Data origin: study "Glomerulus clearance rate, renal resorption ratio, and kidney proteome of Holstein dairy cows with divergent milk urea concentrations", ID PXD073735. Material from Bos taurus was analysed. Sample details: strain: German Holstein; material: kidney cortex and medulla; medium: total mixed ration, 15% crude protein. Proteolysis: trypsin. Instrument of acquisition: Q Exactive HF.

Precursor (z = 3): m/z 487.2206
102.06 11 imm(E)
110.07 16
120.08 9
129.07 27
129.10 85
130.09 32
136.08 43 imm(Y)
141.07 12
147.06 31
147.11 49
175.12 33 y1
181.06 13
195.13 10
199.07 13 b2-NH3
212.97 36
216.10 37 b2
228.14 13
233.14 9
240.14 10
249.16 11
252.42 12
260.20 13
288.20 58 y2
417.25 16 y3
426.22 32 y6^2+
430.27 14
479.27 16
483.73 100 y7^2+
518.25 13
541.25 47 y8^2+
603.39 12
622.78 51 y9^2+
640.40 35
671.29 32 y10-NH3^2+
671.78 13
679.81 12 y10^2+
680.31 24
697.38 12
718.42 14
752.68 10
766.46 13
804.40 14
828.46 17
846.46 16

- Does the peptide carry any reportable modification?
  Yes - deamidation on N4.

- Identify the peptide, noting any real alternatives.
  TNYN[Deamidated]DRYDEIR (0.99)

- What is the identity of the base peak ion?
  It is y7^2+ at m/z 483.73: the last 7 residues (DRYDEIR), charge 2+.

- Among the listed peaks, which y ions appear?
  y1, y2, y3, y6, y7, y8, y9 and y10.

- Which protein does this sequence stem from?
  Large ribosomal subunit protein eL8 (RPL7A, Q2TBQ5), residues 224 to 234; the same sequence is also encoded elsewhere (other genes: 1).